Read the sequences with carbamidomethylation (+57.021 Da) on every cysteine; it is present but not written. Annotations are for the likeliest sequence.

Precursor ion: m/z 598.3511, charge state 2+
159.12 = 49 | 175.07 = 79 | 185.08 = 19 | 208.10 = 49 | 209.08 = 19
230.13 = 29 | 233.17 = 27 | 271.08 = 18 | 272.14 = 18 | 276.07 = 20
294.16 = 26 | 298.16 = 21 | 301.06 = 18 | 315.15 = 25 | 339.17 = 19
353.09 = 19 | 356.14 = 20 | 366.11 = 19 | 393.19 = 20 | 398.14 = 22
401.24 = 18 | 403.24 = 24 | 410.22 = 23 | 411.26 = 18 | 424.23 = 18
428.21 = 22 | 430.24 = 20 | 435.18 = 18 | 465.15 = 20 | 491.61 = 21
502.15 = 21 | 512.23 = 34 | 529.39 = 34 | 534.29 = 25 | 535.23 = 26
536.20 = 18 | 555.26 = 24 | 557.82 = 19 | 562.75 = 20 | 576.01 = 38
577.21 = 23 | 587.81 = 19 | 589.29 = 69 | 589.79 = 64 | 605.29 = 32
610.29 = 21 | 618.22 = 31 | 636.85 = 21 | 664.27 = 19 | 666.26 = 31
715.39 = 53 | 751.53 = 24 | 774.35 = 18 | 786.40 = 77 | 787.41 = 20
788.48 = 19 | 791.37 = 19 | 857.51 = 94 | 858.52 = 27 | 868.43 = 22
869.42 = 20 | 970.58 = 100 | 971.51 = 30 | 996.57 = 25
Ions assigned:
mz,ion
175.07,y1
401.24,y3
529.39,y4
715.39,y5
786.40,y6
857.51,y7
970.58,y8
534.29,y9^2+
339.17,b3
410.22,b4
208.10,b2-H2O
393.19,b4-NH3
589.29,prec-H2O^2+
159.12,immonium W
787.41,y6 isotope
858.52,y7 isotope
971.51,y8 isotope
Matches:
1. QPIAAWQLIR | 99%
Formula: C56H90N16O13
Calculated monoisotopic mass: 1194.6873 Da
Precursor mass error: +0.3 ppm
Cleavages seen: 8 of 9
Source protein: Nucleoside phosphorylase domain-containing protein (Tery_1662, Q114Z1)
Position in protein: 220-229
Neutral mass: 1194.688 Da

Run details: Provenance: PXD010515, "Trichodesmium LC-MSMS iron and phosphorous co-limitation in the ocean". The material is from Trichodesmium erythraeum IMS101. Conditions of this sample: strain: IMS101. The peptides come from proteins digested with trypsin. The data come from Orbitrap Fusion. Fragment tolerance: 0.5 m/z.